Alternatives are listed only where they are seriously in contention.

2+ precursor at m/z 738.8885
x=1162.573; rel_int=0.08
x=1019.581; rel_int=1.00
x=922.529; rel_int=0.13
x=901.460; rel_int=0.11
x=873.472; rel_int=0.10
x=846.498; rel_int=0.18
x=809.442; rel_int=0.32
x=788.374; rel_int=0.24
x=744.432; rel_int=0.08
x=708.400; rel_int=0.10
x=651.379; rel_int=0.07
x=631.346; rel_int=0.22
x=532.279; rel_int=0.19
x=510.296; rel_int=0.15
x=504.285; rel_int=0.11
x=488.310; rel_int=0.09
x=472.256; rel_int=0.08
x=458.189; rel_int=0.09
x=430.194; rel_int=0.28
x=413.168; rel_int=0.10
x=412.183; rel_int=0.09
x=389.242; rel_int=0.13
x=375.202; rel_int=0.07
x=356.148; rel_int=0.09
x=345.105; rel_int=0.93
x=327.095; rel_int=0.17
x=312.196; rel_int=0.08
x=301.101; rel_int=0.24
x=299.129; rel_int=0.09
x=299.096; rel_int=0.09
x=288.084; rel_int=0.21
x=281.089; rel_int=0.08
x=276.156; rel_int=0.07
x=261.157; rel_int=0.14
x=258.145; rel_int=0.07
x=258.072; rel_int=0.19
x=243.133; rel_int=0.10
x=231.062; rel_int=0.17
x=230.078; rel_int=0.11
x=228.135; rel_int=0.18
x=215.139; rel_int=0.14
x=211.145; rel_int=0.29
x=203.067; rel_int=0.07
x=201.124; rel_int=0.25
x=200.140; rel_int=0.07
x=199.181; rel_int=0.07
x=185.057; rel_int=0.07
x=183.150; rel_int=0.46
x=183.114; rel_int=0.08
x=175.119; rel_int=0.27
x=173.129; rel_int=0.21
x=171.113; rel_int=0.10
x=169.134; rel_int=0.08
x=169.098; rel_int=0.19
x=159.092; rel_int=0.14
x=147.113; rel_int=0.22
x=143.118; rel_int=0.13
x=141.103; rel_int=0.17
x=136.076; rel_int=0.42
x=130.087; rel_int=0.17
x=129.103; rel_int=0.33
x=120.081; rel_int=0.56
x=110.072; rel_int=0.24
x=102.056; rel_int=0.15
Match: not identified

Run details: Digestion of the proteins employed trypsin. These spectra were measured on Q Exactive HF.